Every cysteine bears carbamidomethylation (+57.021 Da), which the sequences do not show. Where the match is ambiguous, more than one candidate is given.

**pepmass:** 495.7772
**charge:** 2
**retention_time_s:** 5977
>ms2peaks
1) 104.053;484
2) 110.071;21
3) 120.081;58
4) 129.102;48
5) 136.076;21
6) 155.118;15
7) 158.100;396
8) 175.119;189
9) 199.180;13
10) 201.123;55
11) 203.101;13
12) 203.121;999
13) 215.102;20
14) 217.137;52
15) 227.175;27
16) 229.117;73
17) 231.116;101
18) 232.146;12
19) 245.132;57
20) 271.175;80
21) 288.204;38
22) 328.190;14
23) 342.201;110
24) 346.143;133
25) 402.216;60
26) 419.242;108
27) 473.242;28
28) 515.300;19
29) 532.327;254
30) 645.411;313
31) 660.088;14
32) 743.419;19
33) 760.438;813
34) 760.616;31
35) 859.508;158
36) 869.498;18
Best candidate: MVDIIMIR
Est. probability: 0.99
Close rivals: nothing close
PTMs: none | Molecular formula: C43H79N11O11S2 | Error: -0.4 ppm | Bond coverage: 7 of 7 | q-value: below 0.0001 | Neutral mass: 989.540 Da
Marked peaks: 104.05: imm M, 175.12: y1, 199.18: int(II-CO), 201.12: int(DI-CO), 203.12: a2, 215.10: int(VD), 217.14: int(IM-CO), 227.18: int(II), 229.12: int(DI), 231.12: b2, 245.13: int(IM), 271.18: y2-NH3, 288.20: y2, 342.20: int(DII), 346.14: b3, 402.22: y3-NH3, 419.24: y3, 473.24: int(DIIM), 515.30: y4-NH3, 532.33: y4, 645.41: y5, 760.44: y6, 859.51: y7

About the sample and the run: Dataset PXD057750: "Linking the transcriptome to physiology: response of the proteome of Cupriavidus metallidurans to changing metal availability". Derived from Cupriavidus metallidurans CH34. Sample conditions: medium: Tris-buffered mineral salt medium with sodium gluconate. Proteins were proteolysed with trypsin. Instrument used: Orbitrap Exploris 480. Fragmentation used: HCD.